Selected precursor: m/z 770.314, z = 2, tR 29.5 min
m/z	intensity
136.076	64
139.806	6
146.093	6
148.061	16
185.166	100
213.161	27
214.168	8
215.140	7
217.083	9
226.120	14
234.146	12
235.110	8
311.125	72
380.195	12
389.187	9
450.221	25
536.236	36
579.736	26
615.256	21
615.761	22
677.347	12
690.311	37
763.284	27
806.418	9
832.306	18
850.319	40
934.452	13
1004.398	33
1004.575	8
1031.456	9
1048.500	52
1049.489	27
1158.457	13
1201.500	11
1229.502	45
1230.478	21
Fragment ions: {"y1 +E": 148.061, "y2 +Y": 311.125, "y5 +PGA": 536.236, "y7 +PG": 690.311, "b7": 763.284, "b8 +S": 850.319, "b10 +PG": 1004.398, "b12 +PG": 1158.457, "b12(2+)": 579.736, "b13 +A": 1229.502, "b13(2+)": 615.256, "b8-H2O": 832.306, "internal-PGA": 226.120, "internal-AY": 235.110, "internal-PGPGA": 380.195, "Imm-Y": 136.076, "b13(2+) isotope": 615.761}
What it could be:
1. SSDDRSDSPGPGAYE | 0.90
Calculated monoisotopic mass: 1538.6121 Da; Explained intensity: 58%; Source protein: Uncharacterized protein (AXG93_684s1270, A0A176W700); Measured neutral mass: 1538.613 Da; Cleavage: one end was not made by the enzyme

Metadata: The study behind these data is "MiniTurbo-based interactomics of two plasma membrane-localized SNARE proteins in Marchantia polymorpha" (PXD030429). Sample origin: Marchantia polymorpha. Protease: trypsin. Spectra were acquired by HCD fragmentation; the instrument was Q Exactive.